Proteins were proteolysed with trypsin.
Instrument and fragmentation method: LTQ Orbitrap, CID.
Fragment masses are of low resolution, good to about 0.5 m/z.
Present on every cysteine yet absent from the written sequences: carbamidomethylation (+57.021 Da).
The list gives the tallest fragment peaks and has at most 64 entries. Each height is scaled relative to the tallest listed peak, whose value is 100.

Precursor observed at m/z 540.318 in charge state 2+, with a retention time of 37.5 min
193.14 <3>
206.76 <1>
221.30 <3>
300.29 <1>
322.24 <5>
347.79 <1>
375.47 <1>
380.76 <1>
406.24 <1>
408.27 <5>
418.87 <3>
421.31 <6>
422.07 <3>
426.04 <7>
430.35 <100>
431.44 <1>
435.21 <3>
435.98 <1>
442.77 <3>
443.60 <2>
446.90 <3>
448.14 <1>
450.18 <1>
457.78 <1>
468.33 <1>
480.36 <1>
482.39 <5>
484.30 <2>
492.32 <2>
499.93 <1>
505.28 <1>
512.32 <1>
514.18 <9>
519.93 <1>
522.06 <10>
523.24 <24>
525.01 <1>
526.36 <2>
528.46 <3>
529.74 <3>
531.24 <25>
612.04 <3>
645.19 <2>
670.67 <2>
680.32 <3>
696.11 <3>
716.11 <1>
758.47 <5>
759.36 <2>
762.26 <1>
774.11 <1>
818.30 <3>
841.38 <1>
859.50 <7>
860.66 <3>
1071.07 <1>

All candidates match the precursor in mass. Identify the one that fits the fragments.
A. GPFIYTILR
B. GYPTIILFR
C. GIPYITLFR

Candidate B, GYPTIILFR. Count the b and y ions that match: 0 for A, 9 for B and 6 for C.

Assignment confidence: good
Annotated peaks:
a2	193.14
b2	221.30
y2	322.24
y7-H2O++	421.31
y7++	430.35
y3	435.21
b5-H2O	514.18
b7	758.47
b7 isotope	759.36
y7	859.50
y7 isotope	860.66